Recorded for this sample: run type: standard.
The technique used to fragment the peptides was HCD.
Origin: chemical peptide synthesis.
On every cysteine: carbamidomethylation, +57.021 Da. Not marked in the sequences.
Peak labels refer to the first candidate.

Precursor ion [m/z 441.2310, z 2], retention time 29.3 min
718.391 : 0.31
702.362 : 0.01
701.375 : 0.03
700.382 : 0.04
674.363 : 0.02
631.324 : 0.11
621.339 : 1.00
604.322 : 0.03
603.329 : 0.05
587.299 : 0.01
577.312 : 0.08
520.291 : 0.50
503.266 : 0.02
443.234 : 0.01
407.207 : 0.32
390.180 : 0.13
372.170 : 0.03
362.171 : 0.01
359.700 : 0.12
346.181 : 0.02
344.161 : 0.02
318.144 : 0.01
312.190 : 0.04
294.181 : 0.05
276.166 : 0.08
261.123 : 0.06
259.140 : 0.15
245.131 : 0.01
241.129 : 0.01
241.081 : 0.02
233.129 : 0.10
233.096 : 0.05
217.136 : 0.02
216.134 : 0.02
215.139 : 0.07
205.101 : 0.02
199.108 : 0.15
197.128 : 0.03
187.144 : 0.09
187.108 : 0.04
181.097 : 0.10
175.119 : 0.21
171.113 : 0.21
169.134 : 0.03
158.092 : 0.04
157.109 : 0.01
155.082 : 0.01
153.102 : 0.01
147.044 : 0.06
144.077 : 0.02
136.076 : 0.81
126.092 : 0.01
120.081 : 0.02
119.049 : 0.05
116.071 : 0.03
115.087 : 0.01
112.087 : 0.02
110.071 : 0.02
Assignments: 621.339 = y5, 136.076 = immonium Y, 520.291 = y4, 407.207 = y3, 718.391 = y6, 175.119 = y1, 171.113 = int. PT-CO, 259.140 = y2-NH3, 199.108 = int. PT, 390.180 = y3-NH3, 359.700 = y6²⁺, 233.129 = a2, 181.097 = int. PT-H2O, 187.144 = int. TI-CO, 276.166 = y2, 215.139 = int. TI, 261.123 = b2, 603.329 = y5-H2O, 294.181 = int. PTI-H2O, 233.096 = int. MT, 700.382 = y6-H2O, 158.092 = y1-NH3, 312.190 = int. PTI, 197.128 = int. TI-H2O, 346.181 = int. TIM, 217.136 = int. IM-CO, 503.266 = y4-NH3, 205.101 = int. MT-CO, 344.161 = b3-H2O, 112.087 = immonium R-NH3, 443.234 = int. PTIM, 362.171 = b3, 245.131 = int. IM, 157.109 = y1-H2O
Interpretation: YPTIMTR - secure
Theoretical neutral mass: 880.4477 Da
Error: -0.3 ppm
Order taken from the database: none